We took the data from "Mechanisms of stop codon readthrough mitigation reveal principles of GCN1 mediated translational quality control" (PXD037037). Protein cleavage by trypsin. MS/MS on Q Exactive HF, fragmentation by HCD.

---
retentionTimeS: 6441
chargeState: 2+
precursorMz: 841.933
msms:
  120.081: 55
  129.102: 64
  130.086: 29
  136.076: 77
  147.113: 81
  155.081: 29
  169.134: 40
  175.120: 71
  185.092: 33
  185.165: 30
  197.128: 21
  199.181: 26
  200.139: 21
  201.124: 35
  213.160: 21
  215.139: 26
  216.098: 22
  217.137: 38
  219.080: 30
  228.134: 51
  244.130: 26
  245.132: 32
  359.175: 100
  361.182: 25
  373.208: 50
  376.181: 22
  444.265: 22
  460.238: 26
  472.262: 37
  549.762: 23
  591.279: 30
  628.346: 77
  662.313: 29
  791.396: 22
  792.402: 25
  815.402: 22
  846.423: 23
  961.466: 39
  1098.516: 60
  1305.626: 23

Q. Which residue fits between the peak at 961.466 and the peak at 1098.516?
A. The gap is 137.050, which matches histidine (H), residue mass 137.059.

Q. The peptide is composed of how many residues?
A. 15 amino acid residues.

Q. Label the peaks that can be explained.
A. 147.113 is y1 +K, 376.181 is y3 +ND, 591.279 is y5 +SQ, 662.313 is y6 +A, 846.423 is y8 +AL, 961.466 is y9 +D, 1098.516 is y10 +H, 549.762 is y10++, 245.132 is b2 +IM, 359.175 is b3 +N, 472.262 is b4 +L, 129.102 is y1-H2O, 130.086 is y1-NH3, 244.130 is y2-H2O, 217.137 is a2, 444.265 is a4

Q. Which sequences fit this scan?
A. IMNLIHDALASQNDK
Reliability: firm

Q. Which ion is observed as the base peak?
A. That peak, m/z 359.175, is b3: the first 3 residues (IMN), charge 1+.

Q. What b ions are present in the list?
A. b2, b3 and b4.

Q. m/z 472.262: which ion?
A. m/z 472.262: b4, the first 4 residues (IMNL), charge 1+.